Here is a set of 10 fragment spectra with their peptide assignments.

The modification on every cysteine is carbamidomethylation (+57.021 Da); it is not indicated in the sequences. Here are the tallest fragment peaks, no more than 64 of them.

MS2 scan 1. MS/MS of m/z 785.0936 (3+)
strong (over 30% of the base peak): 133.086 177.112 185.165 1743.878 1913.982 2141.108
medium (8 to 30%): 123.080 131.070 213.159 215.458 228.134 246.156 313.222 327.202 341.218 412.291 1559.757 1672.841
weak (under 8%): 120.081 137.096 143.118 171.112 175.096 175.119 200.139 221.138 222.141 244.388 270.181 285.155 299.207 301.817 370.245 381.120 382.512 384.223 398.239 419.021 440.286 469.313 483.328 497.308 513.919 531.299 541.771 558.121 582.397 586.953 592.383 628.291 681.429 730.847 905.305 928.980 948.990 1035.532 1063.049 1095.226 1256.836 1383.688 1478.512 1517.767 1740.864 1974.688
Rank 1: VLGGIGIAIVSTSHGIMTDREAR
How sure: almost certain, 99%
Fragment annotation:
int(LG-CO) 143.118
int(LG) 171.112
y1 175.119
a2 185.165
b2 213.159
int(LGG) 228.134
y2 246.156
b3 270.181
int(GGIG) 285.155
a4 299.207
b4 327.202
int(LGGI) 341.218
a5 412.291
b5 440.286
a6 469.313
b6 497.308
y4 531.299
b7-H2O 592.383
y11-NH3 2+ 628.291
b8 681.429
y13 2+ 730.847
y17 2+ 928.980
y18-NH3 2+ 948.990
y14 1559.757
y15 1672.841
y16 1743.878
y18 1913.982
y21 2141.108

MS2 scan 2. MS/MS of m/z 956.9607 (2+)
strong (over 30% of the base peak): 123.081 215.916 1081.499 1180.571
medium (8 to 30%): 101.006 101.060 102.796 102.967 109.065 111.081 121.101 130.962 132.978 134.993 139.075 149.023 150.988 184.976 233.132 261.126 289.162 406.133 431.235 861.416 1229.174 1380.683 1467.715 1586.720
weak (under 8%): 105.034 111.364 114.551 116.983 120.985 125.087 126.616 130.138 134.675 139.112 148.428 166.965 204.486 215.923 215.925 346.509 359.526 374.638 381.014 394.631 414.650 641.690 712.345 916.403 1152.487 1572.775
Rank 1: M[Oxidation]LGQSSLVGYSNTQAANR
How sure: highly likely, 90%
Fragment annotation:
a2 233.132
b2 261.126
y2 289.162
y4 431.235
y8 861.416
y10 1081.499
y11 1180.571
y13 1380.683
y14 1467.715

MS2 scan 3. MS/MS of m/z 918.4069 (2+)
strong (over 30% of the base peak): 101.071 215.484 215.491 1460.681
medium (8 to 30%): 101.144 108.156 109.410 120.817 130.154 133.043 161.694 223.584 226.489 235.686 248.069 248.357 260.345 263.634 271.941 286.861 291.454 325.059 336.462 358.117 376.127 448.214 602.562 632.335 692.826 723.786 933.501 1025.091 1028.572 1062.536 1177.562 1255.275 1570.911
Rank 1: CSQPADDESTIALASDR
How sure: highly likely, 90%
Fragment annotation:
immonium Q 101.071
a1 133.043
b2 248.069
b3-H2O 358.117
b3 376.127
y4 448.214
y6 632.335
y9 933.501
y10 1062.536
y11 1177.562
y14 1460.681

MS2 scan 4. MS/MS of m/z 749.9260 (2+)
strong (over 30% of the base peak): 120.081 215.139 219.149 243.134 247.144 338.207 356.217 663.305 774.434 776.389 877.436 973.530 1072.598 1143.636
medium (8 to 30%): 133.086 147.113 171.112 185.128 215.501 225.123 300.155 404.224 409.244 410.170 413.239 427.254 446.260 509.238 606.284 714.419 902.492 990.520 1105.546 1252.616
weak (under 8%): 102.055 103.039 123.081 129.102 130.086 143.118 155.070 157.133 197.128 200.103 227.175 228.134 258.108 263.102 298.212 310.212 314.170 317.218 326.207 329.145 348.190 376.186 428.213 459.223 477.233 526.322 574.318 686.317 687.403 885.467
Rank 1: ELLAVAQSLQEAVK
How sure: almost certain, 99%
Fragment annotation:
a1 102.055
y1-H2O 129.102
y1-NH3 130.086
int(AV-CO) 143.118
y1 147.113
int(LA-CO) 157.133
int(AV) 171.112
int(LA) 185.128
int(AQ) 200.103
a2 215.139
b2-H2O 225.123
int(LL) 227.175
b2 243.134
int(QE) 258.108
int(LLA) 298.212
int(EAV) 300.155
y3 317.218
int(QEA) 329.145
b3-H2O 338.207
b3 356.217
b4-H2O 409.244
b4 427.254
int(QEAV) 428.213
y4 446.260
b5 526.322
y5 574.318
y6 687.403
y7 774.434
y8-NH3 885.467
y8 902.492
y9 973.530
y10 1072.598
y11 1143.636

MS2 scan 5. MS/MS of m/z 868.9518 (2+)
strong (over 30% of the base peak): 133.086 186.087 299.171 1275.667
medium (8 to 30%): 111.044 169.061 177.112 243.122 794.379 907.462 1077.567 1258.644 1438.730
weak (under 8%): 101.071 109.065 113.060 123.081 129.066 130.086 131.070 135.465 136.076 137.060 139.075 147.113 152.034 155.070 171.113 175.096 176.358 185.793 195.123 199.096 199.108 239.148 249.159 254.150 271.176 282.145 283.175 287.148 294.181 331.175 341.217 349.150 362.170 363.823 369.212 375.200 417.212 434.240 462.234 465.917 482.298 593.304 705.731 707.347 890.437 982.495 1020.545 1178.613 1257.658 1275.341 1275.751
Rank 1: GQIYPTGLLSNNNAFK
How sure: almost certain, 99%
Fragment annotation:
immonium Q 101.071
y1-NH3 130.086
immonium Y 136.076
y1 147.113
b2-NH3 169.061
int(GL) 171.113
b2 186.087
int(PT) 199.108
a3 271.176
b3-NH3 282.145
y2 294.181
b3 299.171
int(YPT) 362.170
int(PTGL) 369.212
a4 434.240
b4 462.234
int(PTGLL) 482.298
y5 593.304
y6 707.347
y7 794.379
y8-NH3 890.437
y8 907.462
y9 1020.545
y10 1077.567
y11 1178.613
y12-H2O 1257.658
b12 1258.644
y12 1275.667
y13 1438.730

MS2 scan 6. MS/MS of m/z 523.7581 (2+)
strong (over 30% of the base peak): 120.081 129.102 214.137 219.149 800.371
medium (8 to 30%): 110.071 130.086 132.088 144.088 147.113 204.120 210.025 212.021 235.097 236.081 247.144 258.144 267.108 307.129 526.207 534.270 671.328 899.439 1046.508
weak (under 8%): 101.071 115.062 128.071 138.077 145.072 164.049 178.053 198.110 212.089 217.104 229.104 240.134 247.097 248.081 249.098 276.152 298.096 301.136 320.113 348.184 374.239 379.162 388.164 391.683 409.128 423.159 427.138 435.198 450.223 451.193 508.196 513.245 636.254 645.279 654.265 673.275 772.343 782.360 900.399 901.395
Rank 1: FVEHCVQK
How sure: almost certain, 99%
Fragment annotation:
immonium Q 101.071
immonium H 110.071
immonium F 120.081
y1-H2O 129.102
y1-NH3 130.086
y1 147.113
a2 219.149
b2 247.144
int(EH-H2O) 249.098
y2-NH3 258.144
int(EH) 267.108
int(HC) 298.096
y3 374.239
int(CVQ) 388.164
y6-H2O 2+ 391.683
int(EHC-H2O) 409.128
int(EHC) 427.138
y7 2+ 450.223
b4 513.245
int(VEHC) 526.207
y4 534.270
a5 645.279
y5 671.328
b5 673.275
b6 772.343
y6-H2O 782.360
y6 800.371
y7 899.439
b7 900.399
parent 1046.508

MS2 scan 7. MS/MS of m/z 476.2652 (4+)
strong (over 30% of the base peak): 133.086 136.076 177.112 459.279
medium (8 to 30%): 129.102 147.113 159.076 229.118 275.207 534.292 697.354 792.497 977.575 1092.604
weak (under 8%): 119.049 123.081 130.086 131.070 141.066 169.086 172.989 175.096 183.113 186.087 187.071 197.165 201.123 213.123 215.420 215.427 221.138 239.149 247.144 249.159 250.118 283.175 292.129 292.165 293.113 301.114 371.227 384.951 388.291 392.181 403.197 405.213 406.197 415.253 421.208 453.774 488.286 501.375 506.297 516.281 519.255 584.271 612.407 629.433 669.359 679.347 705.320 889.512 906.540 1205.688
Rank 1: KYEIYLDANYQLIKK
How sure: almost certain, 99%
Fragment annotation:
y1-H2O 129.102
y1-NH3 130.086
immonium Y 136.076
y1 147.113
int(DA-CO) 159.076
int(AN) 186.087
int(DA) 187.071
int(LD-CO) 201.123
int(LD) 229.118
y2 275.207
int(YQ) 292.129
b2 292.165
int(YE) 293.113
int(DAN) 301.114
y3 388.291
int(YLD) 392.181
b3-H2O 403.197
int(YQL) 405.213
int(YEI) 406.197
b3 421.208
y7 2+ 453.774
y4 501.375
a4 506.297
b4-H2O 516.281
int(NYQL) 519.255
b4 534.292
y5-NH3 612.407
y5 629.433
a5 669.359
b5-H2O 679.347
b5 697.354
y6 792.497
y7-NH3 889.512
y7 906.540
y8 977.575
y9 1092.604
y10 1205.688

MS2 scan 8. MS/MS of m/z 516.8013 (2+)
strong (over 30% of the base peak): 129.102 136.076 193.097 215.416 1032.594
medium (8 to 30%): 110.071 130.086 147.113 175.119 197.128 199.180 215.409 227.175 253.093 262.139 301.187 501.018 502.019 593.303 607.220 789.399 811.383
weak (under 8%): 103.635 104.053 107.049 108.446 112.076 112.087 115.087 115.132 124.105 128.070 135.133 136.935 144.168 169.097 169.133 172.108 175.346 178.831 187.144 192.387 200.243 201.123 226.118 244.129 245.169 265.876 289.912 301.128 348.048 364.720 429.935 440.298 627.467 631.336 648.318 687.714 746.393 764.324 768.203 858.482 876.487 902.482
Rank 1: LLGRPTYGR
How sure: highly likely, 85%
Fragment annotation:
immonium R-NH3 112.087
immonium Y 136.076
y1 175.119
a2 199.180
b2 227.175
b4 440.298
y5 593.303
y7-NH3 789.399
b8 858.482
y8-NH3 902.482
parent 1032.594

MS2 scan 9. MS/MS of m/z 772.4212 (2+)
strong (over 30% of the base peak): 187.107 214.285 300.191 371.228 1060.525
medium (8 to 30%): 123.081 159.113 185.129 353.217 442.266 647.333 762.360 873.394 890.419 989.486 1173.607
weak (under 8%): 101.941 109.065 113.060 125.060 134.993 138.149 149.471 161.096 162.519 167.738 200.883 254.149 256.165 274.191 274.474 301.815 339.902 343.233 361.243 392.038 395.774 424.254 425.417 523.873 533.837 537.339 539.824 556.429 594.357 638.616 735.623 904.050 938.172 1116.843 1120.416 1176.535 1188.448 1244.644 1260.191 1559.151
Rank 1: SVLAIAVQDGNDTIK
How sure: almost certain, 99%
Fragment annotation:
a2 159.113
int(LA) 185.129
b2 187.107
int(AIA) 256.165
b3 300.191
y3-H2O 343.233
b4-H2O 353.217
y3 361.243
b4 371.228
b6-H2O 537.339
y6 647.333
y7 762.360
y8-NH3 873.394
y8 890.419
y9 989.486
y10 1060.525
y11 1173.607
y12 1244.644

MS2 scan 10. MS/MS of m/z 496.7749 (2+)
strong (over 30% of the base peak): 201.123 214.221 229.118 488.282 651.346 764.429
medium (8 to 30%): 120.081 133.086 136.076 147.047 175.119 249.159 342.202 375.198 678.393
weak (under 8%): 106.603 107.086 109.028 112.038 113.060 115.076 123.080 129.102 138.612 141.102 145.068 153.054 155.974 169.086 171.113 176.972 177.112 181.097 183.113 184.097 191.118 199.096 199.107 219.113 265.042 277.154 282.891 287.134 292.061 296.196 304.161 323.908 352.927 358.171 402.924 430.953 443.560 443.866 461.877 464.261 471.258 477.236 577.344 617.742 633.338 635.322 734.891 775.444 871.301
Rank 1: DLLYIAER
How sure: almost certain, 99%
Fragment annotation:
immonium Y 136.076
y1 175.119
a2 201.123
b2 229.118
int(LY-CO) 249.159
int(LY) 277.154
y2-NH3 287.134
y2 304.161
b3 342.202
y3-NH3 358.171
y3 375.198
y4-NH3 471.258
int(YIAE) 477.236
y4 488.282
y5-H2O 633.338
y5 651.346
y6 764.429

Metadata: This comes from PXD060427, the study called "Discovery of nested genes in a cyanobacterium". The sample originates from Synechocystis sp. PCC 6803. The study combined ribosome profiling and deep proteomics to identify nested genes in the cyanobacterium Synechocystis sp. PCC 6803. FLAG-tagged proteins, including nested-gene products and their host-gene products, with sfGFP-FLAG as control, were expressed from a rhamnose-inducible plasmid and subjected to anti-FLAG co-immunoprecipitation in triplicate. High-density culture, rhamnose induction 24 h, bead lysis, DDM solubilisation, anti-FLAG M2 co-IP, FLAG peptide elution; Lys-C/trypsin digestion, StageTip cleanup; EASY-nLC 1200 C18 36 min gradient, Q Exactive HF DDA top7 HCD. Proteins were cut into peptides with trypsin. These spectra were measured on Q Exactive HF. Fragment peaks have been charge-reduced to 1+ wherever their charge could be determined.